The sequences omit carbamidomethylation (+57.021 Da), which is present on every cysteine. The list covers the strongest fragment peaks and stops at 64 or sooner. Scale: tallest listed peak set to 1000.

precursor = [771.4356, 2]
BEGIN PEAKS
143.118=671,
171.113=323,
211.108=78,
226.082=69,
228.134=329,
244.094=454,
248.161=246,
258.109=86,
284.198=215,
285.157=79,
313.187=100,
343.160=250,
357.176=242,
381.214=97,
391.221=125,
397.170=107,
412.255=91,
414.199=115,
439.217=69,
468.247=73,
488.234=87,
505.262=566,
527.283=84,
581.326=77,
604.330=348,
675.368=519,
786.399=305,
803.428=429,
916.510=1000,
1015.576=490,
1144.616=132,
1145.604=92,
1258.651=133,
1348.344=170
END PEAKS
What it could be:
1. GLLNEVLQAVNE(+14.02)TK, probability 90%
Mods: methylation on E12 | Elemental formula: C67H116N18O23 | Calculated monoisotopic mass: 1540.8461 Da | Mass error: +6.9 ppm | Explained intensity: 89% | Backbone bonds with an ion: 11 of 13
Peak identities: 248.161 is y2; 391.221 is y3; 505.262 is y4; 604.330 is y5; 675.368 is y6; 803.428 is y7; 916.510 is y8; 1015.576 is y9; 1144.616 is y10; 171.113 is b2; 284.198 is b3; 527.283 is b5; 488.234 is y4-NH3; 786.399 is y7-NH3; 381.214 is b4-NH3; 143.118 is a2; 226.082 is int NE-H2O; 228.134 is int LN; 244.094 is int NE; 258.109 is int NE(+14.02); 285.157 is int AVN; 313.187 is int LQA; 343.160 is int NEV; 357.176 is int LNE; 412.255 is int VLQA

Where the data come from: Digestion: trypsin. Fragmentation mode: HCD.